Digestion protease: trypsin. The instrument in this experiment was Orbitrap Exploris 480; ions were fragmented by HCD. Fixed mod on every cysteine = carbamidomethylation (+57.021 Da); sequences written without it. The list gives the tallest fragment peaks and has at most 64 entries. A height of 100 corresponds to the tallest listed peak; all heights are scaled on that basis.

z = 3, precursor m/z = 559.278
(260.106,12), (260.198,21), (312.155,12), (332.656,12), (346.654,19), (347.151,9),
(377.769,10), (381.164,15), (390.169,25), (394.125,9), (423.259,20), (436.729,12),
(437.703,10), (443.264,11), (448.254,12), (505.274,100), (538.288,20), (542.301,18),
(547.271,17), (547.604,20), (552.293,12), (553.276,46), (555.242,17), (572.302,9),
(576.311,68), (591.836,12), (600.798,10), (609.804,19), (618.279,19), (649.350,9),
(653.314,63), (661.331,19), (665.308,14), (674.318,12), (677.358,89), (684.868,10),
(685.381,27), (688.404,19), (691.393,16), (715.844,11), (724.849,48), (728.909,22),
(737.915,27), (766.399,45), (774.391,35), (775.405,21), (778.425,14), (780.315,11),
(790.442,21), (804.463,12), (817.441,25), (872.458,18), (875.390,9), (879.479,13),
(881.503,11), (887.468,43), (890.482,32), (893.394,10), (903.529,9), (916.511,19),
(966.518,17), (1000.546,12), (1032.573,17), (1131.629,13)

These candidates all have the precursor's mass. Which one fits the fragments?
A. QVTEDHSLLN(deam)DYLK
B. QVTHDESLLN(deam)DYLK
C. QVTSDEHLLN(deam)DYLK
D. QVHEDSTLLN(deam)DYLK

A, QVTEDHSLLN(deam)DYLK. Number of matched b and y ions: 12 for A, 10 for B, 9 for C and 8 for D.

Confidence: high
Annotation: y5 at 653.314, y12^2 at 724.849, precursor-H2O^3 at 553.276, y6 at 766.399, y13^2 at 774.391, b7-H2O^2 at 390.169, y2 at 260.198, y4 at 538.288, y3 at 423.259, b11-H2O^2 at 618.279, b6-H2O^2 at 346.654, y10^2 at 609.804, y8 at 966.518, b5-H2O at 555.242, y7 at 879.479, y9^2 at 552.293, b3-NH3 at 312.155, y11^2 at 674.318, b7-NH3 at 780.315, y12-H2O^2 at 715.844, b8-NH3 at 893.394, y10-H2O^2 at 600.798, int(N(deam)DY) at 394.125, b6-NH3^2 at 347.151